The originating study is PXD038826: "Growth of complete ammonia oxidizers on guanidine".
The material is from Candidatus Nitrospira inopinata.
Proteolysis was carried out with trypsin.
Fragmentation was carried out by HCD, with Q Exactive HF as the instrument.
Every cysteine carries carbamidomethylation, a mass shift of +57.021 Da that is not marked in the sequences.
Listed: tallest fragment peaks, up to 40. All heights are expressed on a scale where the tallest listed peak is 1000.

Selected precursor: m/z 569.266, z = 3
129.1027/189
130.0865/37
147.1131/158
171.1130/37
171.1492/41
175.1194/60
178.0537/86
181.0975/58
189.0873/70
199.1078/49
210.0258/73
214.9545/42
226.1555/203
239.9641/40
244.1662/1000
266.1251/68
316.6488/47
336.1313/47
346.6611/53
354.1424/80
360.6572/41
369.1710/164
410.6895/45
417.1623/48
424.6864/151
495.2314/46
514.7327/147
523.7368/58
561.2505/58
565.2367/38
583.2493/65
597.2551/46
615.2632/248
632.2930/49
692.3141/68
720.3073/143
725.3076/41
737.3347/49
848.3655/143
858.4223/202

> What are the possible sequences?
SEHTQHQPTVSDDPK (99%)

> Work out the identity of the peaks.
129.1027 is y1-H2O | 130.0865 is y1-NH3 | 147.1131 is y1 | 171.1130 is int(PT-CO) | 181.0975 is int(PT-H2O) | 189.0873 is a2 | 199.1078 is int(PT) | 226.1555 is y2-H2O | 244.1662 is y2 | 266.1251 is int(QH) | 336.1313 is b3-H2O | 354.1424 is b3 | 360.6572 is b6²⁺ | 417.1623 is int(VSDD) | 424.6864 is b7²⁺ | 495.2314 is int(TQHQ) | 514.7327 is b9-H2O²⁺ | 523.7368 is b9²⁺ | 561.2505 is y5 | 565.2367 is b5-H2O | 583.2493 is b5 | 615.2632 is int(PTVSDD) | 692.3141 is a6 | 720.3073 is b6 | 848.3655 is b7 | 858.4223 is y8

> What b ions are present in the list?
b3, b5, b6, b7 and b9.

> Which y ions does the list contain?
y1, y2, y5 and y8.

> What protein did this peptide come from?
DUF3386 family protein (NITINOP_3026, A0A0S4KXS5), residues 2 to 16.